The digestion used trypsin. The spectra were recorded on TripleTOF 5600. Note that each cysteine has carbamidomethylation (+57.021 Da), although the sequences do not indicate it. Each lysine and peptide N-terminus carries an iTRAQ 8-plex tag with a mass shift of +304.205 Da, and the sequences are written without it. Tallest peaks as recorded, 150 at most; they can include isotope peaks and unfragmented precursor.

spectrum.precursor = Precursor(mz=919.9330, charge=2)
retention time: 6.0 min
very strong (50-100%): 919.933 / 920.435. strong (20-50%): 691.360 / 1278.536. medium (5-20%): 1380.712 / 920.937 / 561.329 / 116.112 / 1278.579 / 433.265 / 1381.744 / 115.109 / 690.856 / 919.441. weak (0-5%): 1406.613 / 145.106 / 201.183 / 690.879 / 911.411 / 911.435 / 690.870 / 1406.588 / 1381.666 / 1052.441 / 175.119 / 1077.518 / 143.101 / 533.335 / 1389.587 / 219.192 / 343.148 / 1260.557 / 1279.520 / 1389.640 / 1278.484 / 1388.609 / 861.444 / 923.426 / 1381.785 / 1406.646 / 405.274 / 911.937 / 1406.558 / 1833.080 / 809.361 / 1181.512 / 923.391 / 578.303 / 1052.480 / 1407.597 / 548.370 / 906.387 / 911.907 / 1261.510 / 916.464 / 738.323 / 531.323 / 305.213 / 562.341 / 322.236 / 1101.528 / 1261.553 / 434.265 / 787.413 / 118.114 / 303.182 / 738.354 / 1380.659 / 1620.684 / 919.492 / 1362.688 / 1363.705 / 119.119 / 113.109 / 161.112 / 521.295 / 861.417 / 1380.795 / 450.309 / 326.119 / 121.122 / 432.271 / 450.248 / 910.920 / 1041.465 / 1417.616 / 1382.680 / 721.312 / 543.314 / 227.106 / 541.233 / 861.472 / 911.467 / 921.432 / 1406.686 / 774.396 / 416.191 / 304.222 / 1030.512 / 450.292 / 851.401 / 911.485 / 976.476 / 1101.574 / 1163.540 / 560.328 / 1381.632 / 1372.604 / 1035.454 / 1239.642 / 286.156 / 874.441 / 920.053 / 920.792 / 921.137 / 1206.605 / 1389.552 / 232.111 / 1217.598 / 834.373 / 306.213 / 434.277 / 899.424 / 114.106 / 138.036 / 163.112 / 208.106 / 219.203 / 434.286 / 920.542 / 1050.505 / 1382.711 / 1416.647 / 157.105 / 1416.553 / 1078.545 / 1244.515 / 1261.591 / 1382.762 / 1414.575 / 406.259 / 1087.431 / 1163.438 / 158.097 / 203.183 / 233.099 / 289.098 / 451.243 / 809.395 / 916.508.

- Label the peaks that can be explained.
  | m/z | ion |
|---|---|
| 113.109 | tag reporter |
| 114.106 | tag reporter |
| 115.109 | tag reporter |
| 116.112 | tag reporter |
| 118.114 | tag reporter |
| 119.119 | tag reporter |
| 121.122 | tag reporter |
| 175.119 | y1 |
| 286.156 | y2-NH3 |
| 303.182 | y2 |
| 305.213 | intact tag |
| 306.213 | intact tag iso1 |
| 405.274 | a1 |
| 433.265 | b1 |
| 434.265 | b1 iso1 |
| 450.248 | y3 |
| 533.335 | a2 |
| 543.314 | b2-H2O |
| 561.329 | b2 |
| 578.303 | y4 |
| 721.312 | y5-NH3 |
| 738.323 | y5 |
| 787.413 | b4 |
| 809.361 | y6 |
| 899.424 | b5-NH3 |
| 906.387 | y7-NH3 |
| 910.920 | precursor-H2O++ |
| 911.435 | precursor-NH3++ |
| 916.464 | b5 |
| 919.933 | precursor++ |
| 920.435 | precursor++ iso1 |
| 920.937 | precursor++ iso2 |
| 921.432 | precursor++ iso3 |
| 923.426 | y7 |
| 1030.512 | b6 |
| 1052.441 | y8 |
| 1101.528 | b7 |
| 1181.512 | y9 |
| 1260.557 | y10-H2O |
| 1261.510 | y10-NH3 |
| 1261.553 | y10-H2O iso1 |
| 1261.591 | b8 |
| 1278.536 | y10 |
| 1372.604 | b9-NH3 |
| 1388.609 | y11-H2O |
| 1389.587 | y11-NH3 |
| 1389.640 | b9 |
| 1406.613 | y11 |

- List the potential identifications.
  QQPEENACQFQR (confidence 0.99)